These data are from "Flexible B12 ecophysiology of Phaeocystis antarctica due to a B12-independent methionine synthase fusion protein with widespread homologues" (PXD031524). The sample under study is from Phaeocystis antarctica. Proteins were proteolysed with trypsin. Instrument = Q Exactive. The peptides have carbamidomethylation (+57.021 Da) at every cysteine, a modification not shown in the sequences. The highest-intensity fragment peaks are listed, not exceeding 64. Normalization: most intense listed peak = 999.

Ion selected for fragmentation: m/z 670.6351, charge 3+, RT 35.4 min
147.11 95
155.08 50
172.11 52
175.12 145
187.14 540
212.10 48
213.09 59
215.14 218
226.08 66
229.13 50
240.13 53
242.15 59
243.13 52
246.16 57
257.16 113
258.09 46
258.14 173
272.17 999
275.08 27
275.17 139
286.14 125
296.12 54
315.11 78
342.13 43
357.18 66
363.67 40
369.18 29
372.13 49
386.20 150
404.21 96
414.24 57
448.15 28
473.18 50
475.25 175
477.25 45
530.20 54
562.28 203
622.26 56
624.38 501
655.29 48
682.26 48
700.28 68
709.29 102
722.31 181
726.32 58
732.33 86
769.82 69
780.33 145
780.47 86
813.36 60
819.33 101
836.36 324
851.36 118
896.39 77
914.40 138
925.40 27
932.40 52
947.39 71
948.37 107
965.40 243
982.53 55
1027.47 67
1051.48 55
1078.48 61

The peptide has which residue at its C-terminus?
Lysine (K).

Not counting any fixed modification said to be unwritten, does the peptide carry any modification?
Nope.

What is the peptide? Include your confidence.
TLGPGCSASTLENCSAEQK (near certain)

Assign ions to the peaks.
147.11 (y1), 155.08 (GP internal), 187.14 (a2), 212.10 (GPG internal), 215.14 (b2), 243.13 (LE internal), 257.16 (y2-H2O), 258.14 (y2-NH3), 275.08 (NC internal), 275.17 (y2), 315.11 (PGC internal), 357.18 (LEN internal), 372.13 (GPGC internal), 386.20 (y3-H2O), 404.21 (y3), 448.15 (CSAE internal), 473.18 (PGCSA internal), 475.25 (y4), 562.28 (y5), 655.29 (b7-H2O), 722.31 (y6), 726.32 (b8-H2O), 813.36 (b9-H2O), 819.33 (y7-NH3), 836.36 (y7), 914.40 (b10-H2O), 932.40 (b10), 947.39 (y8-H2O), 948.37 (y8-NH3), 965.40 (y8), 1078.48 (y9)